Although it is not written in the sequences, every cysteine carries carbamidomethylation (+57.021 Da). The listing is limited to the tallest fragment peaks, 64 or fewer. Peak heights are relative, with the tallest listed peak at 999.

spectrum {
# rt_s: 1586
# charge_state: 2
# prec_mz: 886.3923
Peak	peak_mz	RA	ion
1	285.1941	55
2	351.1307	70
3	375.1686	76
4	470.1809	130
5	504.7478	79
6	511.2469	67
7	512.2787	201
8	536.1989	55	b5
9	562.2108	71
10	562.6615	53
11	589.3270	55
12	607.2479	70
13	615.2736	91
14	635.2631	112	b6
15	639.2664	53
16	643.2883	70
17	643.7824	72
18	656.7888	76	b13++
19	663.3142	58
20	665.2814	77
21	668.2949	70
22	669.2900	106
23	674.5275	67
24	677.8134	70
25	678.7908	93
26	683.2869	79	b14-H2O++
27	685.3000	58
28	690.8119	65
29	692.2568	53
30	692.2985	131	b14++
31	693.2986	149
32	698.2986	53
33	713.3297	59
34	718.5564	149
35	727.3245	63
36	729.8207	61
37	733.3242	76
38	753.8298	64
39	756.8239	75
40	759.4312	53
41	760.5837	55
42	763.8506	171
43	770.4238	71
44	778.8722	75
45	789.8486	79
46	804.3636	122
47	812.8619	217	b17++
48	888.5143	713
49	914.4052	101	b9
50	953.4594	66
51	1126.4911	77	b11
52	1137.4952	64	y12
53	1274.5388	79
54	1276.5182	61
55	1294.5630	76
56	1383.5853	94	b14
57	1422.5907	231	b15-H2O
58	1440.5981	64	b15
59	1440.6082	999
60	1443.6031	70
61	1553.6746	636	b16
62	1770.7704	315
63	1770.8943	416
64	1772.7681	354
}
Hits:
1) EAGYDVAHAPDGEAGLAE	secure, 99%
Modifications: none
Elemental formula: C75H110N20O30
Monoisotopic mass: 1770.7697 Da
Error: +0.2 ppm
Bonds covered: 9 of 17
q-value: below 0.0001
Protein match: Two-component response regulator (CCNA_02845, A0A0H3CD88)
Residues: 22-39
Peptide ends: one end was not made by the enzyme
Order taken from the database: E1-D5, A7-A9, P10-D11, G12-E13

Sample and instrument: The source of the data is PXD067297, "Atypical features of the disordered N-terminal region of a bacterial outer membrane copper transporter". Sample origin: Caulobacter vibrioides NA1000. Conditions of this sample: strain: NA1000; medium: PYE. The proteins underwent trypsin digestion. The mass spectrometer used for acquisition was timsTOF Pro.